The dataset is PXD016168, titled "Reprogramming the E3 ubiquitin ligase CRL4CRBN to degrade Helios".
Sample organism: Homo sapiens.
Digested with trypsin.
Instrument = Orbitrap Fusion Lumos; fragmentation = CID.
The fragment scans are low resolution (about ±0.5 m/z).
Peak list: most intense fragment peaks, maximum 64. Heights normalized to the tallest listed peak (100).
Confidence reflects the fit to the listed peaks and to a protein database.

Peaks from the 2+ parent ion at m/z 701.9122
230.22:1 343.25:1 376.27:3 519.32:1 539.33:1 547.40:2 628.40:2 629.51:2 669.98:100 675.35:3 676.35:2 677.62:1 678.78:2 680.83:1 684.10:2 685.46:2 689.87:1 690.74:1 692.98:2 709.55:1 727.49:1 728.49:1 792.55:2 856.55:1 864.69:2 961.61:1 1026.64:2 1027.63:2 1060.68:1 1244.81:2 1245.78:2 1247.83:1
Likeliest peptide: (+229.16)-FGIM(+15.99)GLYK(+229.16), very likely
Backbone bonds with an ion: 2 of 7 | Source protein: Peroxisomal membrane protein PMP34 (SLC25A17, O43808) | Position in protein: 261-268 | Protein's organism: Homo sapiens | Measured neutral mass: 1401.810 Da
Identified fragments:
- y1, 376.27
- precursor-H2O++, 692.98
- y7, 1026.64